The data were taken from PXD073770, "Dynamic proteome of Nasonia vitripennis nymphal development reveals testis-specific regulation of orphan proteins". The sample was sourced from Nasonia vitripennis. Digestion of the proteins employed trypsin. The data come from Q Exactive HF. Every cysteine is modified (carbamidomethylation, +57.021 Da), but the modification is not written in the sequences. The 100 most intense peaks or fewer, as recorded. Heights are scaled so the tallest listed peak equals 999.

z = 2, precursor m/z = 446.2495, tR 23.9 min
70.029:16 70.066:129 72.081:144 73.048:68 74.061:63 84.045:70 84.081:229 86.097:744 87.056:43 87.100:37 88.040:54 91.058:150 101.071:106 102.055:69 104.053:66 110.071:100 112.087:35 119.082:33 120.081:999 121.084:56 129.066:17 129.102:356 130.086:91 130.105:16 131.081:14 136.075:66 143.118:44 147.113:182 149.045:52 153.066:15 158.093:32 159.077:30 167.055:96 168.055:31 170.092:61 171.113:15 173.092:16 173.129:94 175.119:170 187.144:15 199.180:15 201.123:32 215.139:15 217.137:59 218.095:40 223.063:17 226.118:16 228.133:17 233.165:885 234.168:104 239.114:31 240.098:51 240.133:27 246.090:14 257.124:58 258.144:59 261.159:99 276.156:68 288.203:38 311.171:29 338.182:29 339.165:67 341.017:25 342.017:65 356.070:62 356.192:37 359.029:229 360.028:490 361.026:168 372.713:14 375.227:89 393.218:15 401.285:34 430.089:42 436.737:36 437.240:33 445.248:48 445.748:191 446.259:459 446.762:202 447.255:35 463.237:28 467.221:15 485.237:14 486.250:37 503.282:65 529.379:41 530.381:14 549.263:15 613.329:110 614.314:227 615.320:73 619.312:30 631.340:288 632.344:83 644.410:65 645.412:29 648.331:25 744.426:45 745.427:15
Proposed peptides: {"FIQQVEK": "99%"}
Modified residues: none
Elemental formula: C41H66N10O12
Calculated mass: 890.4862 Da
Error: -1.9 ppm
Backbone bonds with an ion: 6 of 6
Organism: Nasonia vitripennis
Observed mass: 890.484 Da
Order not fixed by the main ion series: none
Identified fragments:
72.081 immonium V
84.045 immonium E-H2O
84.081 immonium K-NH3
86.097 immonium L/I
87.100 immonium L/I 13C
101.071 immonium Q
102.055 immonium E
120.081 immonium F
121.084 immonium F 13C
129.102 y1-H2O
130.086 y1-NH3
130.105 y1-H2O 13C
147.113 y1
228.133 int. QV
233.165 a2
234.168 a2 13C
257.124 int. QQ
258.144 y2-H2O
261.159 b2
276.156 y2
356.192 int. QQV
372.713 y6++
375.227 y3
485.237 int. QQVE
486.250 y4-NH3
503.282 y4
613.329 y5-H2O
614.314 y5-NH3
615.320 y5-NH3 13C
631.340 y5
632.344 y5 13C
744.426 y6
745.427 y6 13C